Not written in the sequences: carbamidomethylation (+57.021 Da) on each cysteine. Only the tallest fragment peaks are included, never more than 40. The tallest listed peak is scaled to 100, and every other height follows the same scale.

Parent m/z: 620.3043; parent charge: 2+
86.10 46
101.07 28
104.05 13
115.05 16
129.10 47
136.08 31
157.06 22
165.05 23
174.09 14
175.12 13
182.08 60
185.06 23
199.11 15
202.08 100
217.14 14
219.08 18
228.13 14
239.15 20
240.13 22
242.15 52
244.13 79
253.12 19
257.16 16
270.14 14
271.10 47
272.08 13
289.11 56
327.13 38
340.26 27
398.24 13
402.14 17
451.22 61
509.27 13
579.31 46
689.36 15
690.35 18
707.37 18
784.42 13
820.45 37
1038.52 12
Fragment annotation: immonium L/I at 86.10 | immonium Q at 101.07 | immonium M at 104.05 | immonium Y at 136.08 | a2 at 174.09 | y1 at 182.08 | b2-NH3 at 185.06 | PT internal at 199.11 | b2 at 202.08 | SM internal at 219.08 | LQ internal at 242.15 | y2 at 253.12 | QK internal at 257.16 | PTA internal at 270.14 | b3-H2O at 271.10 | b3-NH3 at 272.08 | b3 at 289.11 | KPTA internal at 398.24 | b4-H2O at 402.14 | y4 at 451.22 | y5 at 579.31 | y6-H2O at 689.36 | y6 at 707.37 | y7 at 820.45 | y9 at 1038.52
Top hit: SNSMLQKPTAY
Posterior probability: 99%
Modified residues: none
Theoretical neutral mass: 1238.5965 Da
From protein: AF4/FMR2 family member 4 (AFF4, Q9UHB7)
Protein positions: 246-256
Taxon: Homo sapiens
Neutral mass: 1238.594 Da
Stretches of unproven order: S1-N2, P8-T9

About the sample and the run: Sample species: Homo sapiens. Recorded for this sample: strain: K562; treatment: none (nuclear proteome); extract: nuclear extract, FASP digest; method: label-free, SAX fractionation; fraction: SAX pH 11. MS2 fragmentation method: HCD.